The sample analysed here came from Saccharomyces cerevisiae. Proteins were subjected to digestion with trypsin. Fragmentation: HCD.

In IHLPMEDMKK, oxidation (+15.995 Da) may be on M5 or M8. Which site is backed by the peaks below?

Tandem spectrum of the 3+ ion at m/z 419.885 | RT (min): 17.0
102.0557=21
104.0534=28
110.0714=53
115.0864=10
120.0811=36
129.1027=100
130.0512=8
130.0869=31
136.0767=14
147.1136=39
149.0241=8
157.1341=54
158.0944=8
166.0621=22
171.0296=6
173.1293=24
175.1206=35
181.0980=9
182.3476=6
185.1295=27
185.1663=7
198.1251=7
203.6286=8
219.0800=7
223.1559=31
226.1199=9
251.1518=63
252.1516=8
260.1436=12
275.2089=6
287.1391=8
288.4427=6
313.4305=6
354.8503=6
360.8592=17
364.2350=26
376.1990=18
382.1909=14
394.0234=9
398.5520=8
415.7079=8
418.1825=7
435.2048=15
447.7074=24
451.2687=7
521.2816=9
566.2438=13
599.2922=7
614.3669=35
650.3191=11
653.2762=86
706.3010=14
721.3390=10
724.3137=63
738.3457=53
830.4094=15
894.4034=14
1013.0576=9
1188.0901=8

With the modification at M5, the peptide reads IHLPM[Oxidation]EDMKK. The modification must be on M5, not on M8, to fit y3++ at 203.6286, y4 at 521.2816 and y5 at 650.3191.

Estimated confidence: 0.99
Interpreted peaks:
102.06 → imm(E)
104.05 → imm(M)
110.07 → imm(H)
129.10 → y1-H2O
130.09 → y1-NH3
147.11 → y1
203.63 → y3++
223.16 → a2
251.15 → b2
275.21 → y2
364.24 → b3
382.19 → y9+++
398.55 → parent-CH4SO+++
415.71 → y7-CH4SO++
447.71 → y7++
521.28 → y4
650.32 → y5
830.41 → y7-CH4SO
894.40 → y7